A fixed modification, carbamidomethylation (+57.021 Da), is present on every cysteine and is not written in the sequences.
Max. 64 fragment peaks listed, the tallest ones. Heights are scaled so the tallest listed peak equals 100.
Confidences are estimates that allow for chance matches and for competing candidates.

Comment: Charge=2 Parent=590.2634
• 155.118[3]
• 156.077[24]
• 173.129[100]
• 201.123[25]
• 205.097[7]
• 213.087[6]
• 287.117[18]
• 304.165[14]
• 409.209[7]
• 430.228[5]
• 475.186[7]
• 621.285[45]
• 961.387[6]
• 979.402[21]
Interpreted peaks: y3 at 409.21, y5 at 621.29, y8 at 979.40, b2 at 201.12, y8-H2O at 961.39, a2 at 173.13, internal-DP at 213.09
Peptide call: TVENDPDFDK (prob. 90%)
Molecular formula: C50H74N12O21 | Calculated monoisotopic mass: 1178.5091 Da | Error: +2.6 ppm | Share of listed intensity explained: 73% | From protein: Helicase ATP-binding domain-containing protein (PA2732, Q9I0B0) | Taxon: Pseudomonas aeruginosa | Neutral mass: 1178.512 Da

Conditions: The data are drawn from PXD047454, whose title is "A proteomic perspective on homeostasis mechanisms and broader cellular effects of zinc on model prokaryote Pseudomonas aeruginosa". The sample was obtained from Pseudomonas aeruginosa PAO1. Sample details: material: cells; medium: M9 minimal medium; time: 16 h (mid-log phase). For digestion, trypsin was used. Instrument | Q Exactive.